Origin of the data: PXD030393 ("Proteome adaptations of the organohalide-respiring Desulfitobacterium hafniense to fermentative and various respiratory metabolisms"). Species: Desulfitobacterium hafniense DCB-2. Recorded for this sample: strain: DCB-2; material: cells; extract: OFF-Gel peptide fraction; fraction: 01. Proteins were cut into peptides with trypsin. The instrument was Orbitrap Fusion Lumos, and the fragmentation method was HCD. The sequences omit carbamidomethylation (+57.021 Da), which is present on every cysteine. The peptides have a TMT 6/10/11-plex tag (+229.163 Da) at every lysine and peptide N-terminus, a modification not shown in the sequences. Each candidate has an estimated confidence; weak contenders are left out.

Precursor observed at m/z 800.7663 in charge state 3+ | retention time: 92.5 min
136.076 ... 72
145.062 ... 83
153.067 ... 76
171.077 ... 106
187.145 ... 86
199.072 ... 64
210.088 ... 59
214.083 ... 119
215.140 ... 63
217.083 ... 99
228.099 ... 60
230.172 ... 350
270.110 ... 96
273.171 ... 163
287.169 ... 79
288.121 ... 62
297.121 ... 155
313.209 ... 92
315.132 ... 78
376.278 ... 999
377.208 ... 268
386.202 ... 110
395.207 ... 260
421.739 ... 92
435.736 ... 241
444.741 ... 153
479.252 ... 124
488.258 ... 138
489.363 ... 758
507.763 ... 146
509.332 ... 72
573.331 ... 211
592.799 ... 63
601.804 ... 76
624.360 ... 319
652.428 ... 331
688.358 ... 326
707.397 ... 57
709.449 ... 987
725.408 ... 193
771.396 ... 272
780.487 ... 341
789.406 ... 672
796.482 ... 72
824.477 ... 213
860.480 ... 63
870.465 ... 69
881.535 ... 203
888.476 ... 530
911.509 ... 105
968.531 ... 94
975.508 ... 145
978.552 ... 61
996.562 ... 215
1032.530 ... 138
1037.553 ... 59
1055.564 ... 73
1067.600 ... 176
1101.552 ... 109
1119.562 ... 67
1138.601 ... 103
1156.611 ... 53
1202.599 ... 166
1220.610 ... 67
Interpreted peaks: 376.278 [y(1)] | 489.363 [y(2)] | 652.428 [y(3)] | 709.449 [y(4)] | 780.487 [y(5)] | 881.535 [y(6)] | 996.562 [y(7)] | 1067.600 [y(8)] | 377.208 [b(1)] | 573.331 [b(3)] | 688.358 [b(4)] | 789.406 [b(5)] | 888.476 [b(6)] | 975.508 [b(7)] | 1032.530 [b(8)] | 1119.562 [b(9)] | 1220.610 [b(10)] | 978.552 [y(7)-18] | 509.332 [b(3)-64] | 624.360 [b(4)-64] | 725.408 [b(5)-64] | 771.396 [b(5)-18] | 824.477 [b(6)-64] | 870.465 [b(6)-18] | 911.509 [b(7)-64] | 968.531 [b(8)-64] | 1055.564 [b(9)-64] | 1101.552 [b(9)-18] | 1156.611 [b(10)-64] | 1202.599 [b(10)-18] | 860.480 [a(6)] | 145.062 [int SG] | 187.145 [int TL-28] | 199.072 [int DT-18] | 215.140 [int TL] | 217.083 [int DT] | 270.110 [int ADT-18] | 288.121 [int ADT] | 136.076 [imm Y] | 230.172 [intact tag]
Leading candidate: M(+15.99)PVDTVSGSTLADTAGYIK
Estimated confidence: 0.99
Alternatives: none found
Formula: C99[13C]8H176N22[15N]2O35S
Precursor error: +4.6 ppm
Intensity explained: 78%
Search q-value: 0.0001
Protein: Uncharacterized protein (Dhaf_3720, B8FRH6)
Protein positions: 155-173
Organism: Desulfitobacterium hafniense
Measured neutral mass: 2399.277 Da
Order not shown by the fragments: P2-V3